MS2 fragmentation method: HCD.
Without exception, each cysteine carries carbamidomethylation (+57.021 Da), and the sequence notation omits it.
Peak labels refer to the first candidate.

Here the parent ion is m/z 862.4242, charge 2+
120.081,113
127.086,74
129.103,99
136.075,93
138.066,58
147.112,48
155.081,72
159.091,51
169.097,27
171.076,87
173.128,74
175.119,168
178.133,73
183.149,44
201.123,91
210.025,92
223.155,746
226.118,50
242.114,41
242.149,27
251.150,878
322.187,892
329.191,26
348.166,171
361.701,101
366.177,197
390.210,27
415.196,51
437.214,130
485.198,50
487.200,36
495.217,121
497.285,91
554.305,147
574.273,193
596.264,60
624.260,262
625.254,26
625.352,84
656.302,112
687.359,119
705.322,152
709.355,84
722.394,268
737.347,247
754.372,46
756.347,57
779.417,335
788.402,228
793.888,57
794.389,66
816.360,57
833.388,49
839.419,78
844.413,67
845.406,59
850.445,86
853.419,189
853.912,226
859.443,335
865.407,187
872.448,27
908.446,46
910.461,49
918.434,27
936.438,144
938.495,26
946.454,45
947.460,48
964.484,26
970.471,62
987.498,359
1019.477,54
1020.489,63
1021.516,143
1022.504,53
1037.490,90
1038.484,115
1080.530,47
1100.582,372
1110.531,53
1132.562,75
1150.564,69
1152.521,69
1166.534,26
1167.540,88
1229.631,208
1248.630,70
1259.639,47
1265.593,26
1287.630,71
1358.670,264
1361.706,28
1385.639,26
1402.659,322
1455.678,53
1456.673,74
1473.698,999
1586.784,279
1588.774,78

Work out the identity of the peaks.
immonium F at 120.081, y1 at 175.119, a2 at 223.155, internal LQ at 242.149, b2 at 251.150, y2 at 322.187, b3-H2O at 348.166, b3 at 366.177, y3 at 437.214, internal LDEE at 487.200, b4 at 495.217, y4 at 574.273, a5 at 596.264, b5 at 624.260, y5 at 687.359, a6 at 709.355, b6 at 737.347, y6 at 788.402, y13++ at 793.888, y13++ M+1 at 794.389, precursor-H2O++ at 853.419, precursor-NH3++ at 853.912, y7 at 859.443, b7 at 865.407, a8 at 908.446, b8-H2O at 918.434, b8 at 936.438, y8-NH3 at 970.471, y8 at 987.498, b9-H2O at 1019.477, b9-H2O M+1 at 1020.489, b9 at 1037.490, y9 at 1100.582, b10-H2O at 1132.562, b10 at 1150.564, y10 at 1229.631, a11 at 1259.639, b11 at 1287.630, y11 at 1358.670, b12-NH3 at 1385.639, b12 at 1402.659, y12-H2O at 1455.678, y12-NH3 at 1456.673, y12 at 1473.698, y13 at 1586.784

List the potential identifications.
HLDEELQATLHDFR, probability 99%

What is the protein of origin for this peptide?
Pulmonary surfactant-associated protein A1 (SFTPA1, Q8IWL2), residues 102 to 115 (shared; other genes: 1).

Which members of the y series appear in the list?
y1, y2, y3, y4, y5, y6, y7, y8, y9, y10, y11, y12 and y13.